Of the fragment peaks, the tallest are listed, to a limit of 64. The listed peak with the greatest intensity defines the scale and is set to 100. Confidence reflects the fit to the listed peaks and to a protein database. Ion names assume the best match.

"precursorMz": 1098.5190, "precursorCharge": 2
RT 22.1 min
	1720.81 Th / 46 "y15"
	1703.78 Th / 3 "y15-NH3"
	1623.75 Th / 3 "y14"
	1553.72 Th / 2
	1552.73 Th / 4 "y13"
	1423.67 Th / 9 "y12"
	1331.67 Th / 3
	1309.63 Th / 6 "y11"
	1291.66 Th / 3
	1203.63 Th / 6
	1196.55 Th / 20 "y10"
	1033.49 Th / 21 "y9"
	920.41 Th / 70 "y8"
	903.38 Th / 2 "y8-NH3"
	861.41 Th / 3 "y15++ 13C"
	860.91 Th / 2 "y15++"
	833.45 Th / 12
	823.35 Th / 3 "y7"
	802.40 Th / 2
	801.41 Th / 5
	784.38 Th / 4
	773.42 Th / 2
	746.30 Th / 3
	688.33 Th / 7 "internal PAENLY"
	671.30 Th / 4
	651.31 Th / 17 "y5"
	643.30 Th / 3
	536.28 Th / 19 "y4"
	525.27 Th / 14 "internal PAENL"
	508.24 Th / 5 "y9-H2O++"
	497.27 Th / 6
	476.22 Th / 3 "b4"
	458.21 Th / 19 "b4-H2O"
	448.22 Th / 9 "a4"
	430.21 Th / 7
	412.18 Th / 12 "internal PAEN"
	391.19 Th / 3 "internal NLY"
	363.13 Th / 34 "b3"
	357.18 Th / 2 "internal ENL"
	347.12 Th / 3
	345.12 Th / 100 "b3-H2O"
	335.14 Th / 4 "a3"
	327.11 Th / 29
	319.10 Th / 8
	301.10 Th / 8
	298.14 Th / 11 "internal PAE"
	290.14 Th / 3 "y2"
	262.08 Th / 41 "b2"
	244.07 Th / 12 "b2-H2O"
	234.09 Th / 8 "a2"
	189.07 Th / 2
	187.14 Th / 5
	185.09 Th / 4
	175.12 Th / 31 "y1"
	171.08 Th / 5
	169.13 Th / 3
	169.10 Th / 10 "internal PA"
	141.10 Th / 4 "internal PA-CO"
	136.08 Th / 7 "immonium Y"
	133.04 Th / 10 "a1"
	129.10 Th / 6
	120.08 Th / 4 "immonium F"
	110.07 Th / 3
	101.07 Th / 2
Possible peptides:
* C[+57.0215]TTIPAENLYLPGDDFVDR	99%
Mods: carbamidomethylation on C1
Chemical formula: C96H146N24O33S
Precursor error: +1.3 ppm
Bonds covered: 15 of 18
Observed mass: 2195.023 Da
Residues whose order the peaks leave open: C1-T2, G13-D14, F16-V17

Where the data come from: enzyme=trypsin. For these measurements the instrument was Q Exactive HF and fragmentation was done by HCD.